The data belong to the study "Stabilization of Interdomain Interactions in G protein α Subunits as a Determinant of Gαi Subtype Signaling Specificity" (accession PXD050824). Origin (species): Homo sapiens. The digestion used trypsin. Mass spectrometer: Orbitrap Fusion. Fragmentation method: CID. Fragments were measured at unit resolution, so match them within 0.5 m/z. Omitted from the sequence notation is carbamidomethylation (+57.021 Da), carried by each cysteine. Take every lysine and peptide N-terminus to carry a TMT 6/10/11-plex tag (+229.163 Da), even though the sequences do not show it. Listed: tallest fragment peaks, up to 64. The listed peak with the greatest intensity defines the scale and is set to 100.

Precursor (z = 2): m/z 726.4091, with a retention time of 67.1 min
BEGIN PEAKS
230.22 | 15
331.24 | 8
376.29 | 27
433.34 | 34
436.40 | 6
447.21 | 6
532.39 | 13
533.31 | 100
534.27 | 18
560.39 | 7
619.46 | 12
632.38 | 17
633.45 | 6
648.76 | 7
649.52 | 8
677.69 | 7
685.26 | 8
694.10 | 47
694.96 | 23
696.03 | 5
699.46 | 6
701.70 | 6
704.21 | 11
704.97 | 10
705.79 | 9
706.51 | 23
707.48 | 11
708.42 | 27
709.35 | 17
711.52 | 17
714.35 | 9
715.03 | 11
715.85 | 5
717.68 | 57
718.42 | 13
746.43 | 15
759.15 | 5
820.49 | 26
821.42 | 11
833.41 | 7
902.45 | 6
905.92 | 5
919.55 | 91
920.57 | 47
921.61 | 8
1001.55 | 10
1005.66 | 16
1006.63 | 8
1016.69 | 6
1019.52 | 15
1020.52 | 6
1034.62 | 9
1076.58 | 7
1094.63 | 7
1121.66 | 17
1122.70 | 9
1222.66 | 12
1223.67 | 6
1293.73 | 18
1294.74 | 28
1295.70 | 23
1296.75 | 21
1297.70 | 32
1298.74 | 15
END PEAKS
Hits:
1. TSDVNSSVGK [0.99]
Modified residues: only the fixed ones
Chemical formula: C55[13C]8H108N14[15N]2O22
Explained intensity: 51%
Cleavages seen: 9 of 9
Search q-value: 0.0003
From protein: Muscarinic acetylcholine receptor M3 (CHRM3, P20309)
Species: Homo sapiens
Stretches of unproven order: none
Interpreted peaks:
BEGIN PEAKS
230.22 | 15 [?]
331.24 | 8 [b_1]
376.29 | 27 [y_1]
433.34 | 34 [y_2]
436.40 | 6 [?]
447.21 | 6 [?]
532.39 | 13 [y_3]
533.31 | 100 [b_3]
534.27 | 18 [b_3 isotope]
560.39 | 7 [?]
619.46 | 12 [y_4]
632.38 | 17 [b_4]
633.45 | 6 [b_4 isotope]
648.76 | 7 [?]
649.52 | 8 [?]
677.69 | 7 [?]
685.26 | 8 [?]
694.10 | 47 [?]
694.96 | 23 [?]
696.03 | 5 [?]
699.46 | 6 [?]
701.70 | 6 [?]
704.21 | 11 [?]
704.97 | 10 [?]
705.79 | 9 [?]
706.51 | 23 [y_5]
707.48 | 11 [y_5 isotope]
708.42 | 27 [?]
709.35 | 17 [?]
711.52 | 17 [?]
714.35 | 9 [?]
715.03 | 11 [?]
715.85 | 5 [?]
717.68 | 57 [precursor-H2O 2+]
718.42 | 13 [?]
746.43 | 15 [b_5]
759.15 | 5 [?]
820.49 | 26 [y_6]
821.42 | 11 [y_6 isotope]
833.41 | 7 [b_6]
902.45 | 6 [b_7-H2O]
905.92 | 5 [?]
919.55 | 91 [y_7]
920.57 | 47 [?]
921.61 | 8 [?]
1001.55 | 10 [b_8-H2O]
1005.66 | 16 [?]
1006.63 | 8 [?]
1016.69 | 6 [y_8-H2O]
1019.52 | 15 [b_8]
1020.52 | 6 [b_8 isotope]
1034.62 | 9 [y_8]
1076.58 | 7 [b_9]
1094.63 | 7 [?]
1121.66 | 17 [y_9]
1122.70 | 9 [y_9 isotope]
1222.66 | 12 [?]
1223.67 | 6 [?]
1293.73 | 18 [?]
1294.74 | 28 [?]
1295.70 | 23 [?]
1296.75 | 21 [?]
1297.70 | 32 [?]
1298.74 | 15 [?]
END PEAKS